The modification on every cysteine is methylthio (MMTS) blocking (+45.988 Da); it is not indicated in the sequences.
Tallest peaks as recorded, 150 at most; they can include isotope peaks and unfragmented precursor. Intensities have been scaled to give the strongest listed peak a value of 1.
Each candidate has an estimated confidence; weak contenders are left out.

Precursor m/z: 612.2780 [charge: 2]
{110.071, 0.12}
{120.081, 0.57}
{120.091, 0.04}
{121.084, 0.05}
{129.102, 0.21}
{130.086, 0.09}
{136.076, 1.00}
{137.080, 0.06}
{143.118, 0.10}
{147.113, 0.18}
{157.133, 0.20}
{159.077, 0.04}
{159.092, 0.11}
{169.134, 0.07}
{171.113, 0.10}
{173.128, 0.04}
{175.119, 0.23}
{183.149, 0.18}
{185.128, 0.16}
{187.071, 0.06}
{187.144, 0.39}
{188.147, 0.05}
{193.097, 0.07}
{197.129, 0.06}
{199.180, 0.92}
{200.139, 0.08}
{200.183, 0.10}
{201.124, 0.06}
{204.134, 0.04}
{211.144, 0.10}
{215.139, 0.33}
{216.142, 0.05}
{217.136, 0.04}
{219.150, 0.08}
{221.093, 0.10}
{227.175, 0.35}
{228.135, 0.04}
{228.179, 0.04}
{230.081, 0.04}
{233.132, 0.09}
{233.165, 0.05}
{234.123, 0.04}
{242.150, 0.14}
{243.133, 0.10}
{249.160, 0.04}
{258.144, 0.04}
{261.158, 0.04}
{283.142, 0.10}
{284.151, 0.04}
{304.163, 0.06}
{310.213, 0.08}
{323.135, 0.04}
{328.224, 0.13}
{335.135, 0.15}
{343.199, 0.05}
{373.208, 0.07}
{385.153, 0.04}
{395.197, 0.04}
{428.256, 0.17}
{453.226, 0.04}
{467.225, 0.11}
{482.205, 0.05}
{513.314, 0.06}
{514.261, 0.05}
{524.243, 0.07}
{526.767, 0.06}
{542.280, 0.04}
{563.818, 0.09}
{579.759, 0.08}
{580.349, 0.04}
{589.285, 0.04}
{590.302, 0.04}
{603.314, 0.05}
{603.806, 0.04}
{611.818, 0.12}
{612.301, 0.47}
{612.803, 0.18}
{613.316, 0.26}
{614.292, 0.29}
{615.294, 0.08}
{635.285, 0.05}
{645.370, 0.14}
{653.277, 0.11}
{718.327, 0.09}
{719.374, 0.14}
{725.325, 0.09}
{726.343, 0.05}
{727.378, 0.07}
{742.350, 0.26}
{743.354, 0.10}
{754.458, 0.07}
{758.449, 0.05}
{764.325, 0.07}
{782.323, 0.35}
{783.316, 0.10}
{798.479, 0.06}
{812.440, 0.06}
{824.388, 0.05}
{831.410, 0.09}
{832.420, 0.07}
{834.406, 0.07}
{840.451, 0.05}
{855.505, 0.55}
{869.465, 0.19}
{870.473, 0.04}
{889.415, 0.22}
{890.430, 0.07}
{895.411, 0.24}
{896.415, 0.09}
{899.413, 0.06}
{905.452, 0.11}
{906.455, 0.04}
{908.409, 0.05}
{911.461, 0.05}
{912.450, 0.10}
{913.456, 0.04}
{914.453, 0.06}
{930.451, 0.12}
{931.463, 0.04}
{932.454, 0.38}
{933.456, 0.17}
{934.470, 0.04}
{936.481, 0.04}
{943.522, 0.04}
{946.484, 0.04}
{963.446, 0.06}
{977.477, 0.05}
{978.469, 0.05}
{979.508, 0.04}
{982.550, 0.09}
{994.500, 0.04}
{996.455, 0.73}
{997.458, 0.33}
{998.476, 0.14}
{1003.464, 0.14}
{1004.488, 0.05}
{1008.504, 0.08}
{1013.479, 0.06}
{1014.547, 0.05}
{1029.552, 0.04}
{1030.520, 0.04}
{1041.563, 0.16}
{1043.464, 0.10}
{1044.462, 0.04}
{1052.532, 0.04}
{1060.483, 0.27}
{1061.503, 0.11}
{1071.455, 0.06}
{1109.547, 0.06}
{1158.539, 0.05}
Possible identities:
1. YGNFQFYER, 0.99
Modifications: none
Chemical formula: C58H74N14O16
Theoretical neutral mass: 1222.5407 Da
Intensity explained: 22%
Bond coverage: 8 of 8
Order taken from the database: none
Fragment assignments:
- 175.119: y1
- 304.163: y2
- 467.225: y3
- 614.292: y4
- 742.350: y5
- 889.415: y6
- 1003.464: y7
- 1060.483: y8
- 221.093: b2
- 335.135: b3
- 482.205: b4
- 725.325: y5-NH3
- 1043.464: y8-NH3
- 193.097: a2
- 120.081: immonium F
- 136.076: immonium Y
- 121.084: immonium F isotope
- 137.080: immonium Y isotope
- 615.294: y4 isotope
- 743.354: y5 isotope
- 1044.462: y8-NH3 isotope
Apparently also in the isolation window: LITLEEEM(ox)TK (2+, m/z 611.82): y1 147.113, b2 227.175, b3 328.224, y3 395.197, y5 653.277, y6 782.323, y7 895.411, y8 996.455, y9 1109.547

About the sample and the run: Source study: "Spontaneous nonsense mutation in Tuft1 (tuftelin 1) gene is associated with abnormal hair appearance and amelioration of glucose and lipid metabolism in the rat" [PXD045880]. Taxonomy: Rattus norvegicus. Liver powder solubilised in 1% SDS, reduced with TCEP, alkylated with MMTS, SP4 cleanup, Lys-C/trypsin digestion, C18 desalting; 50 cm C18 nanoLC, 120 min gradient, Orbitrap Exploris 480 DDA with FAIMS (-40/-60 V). Sample details: strain: BXH6 recombinant inbred; material: liver; genotype: wild type. The digest was prepared with trypsin. Instrument used: Orbitrap Exploris 480. Fragmentation used: HCD.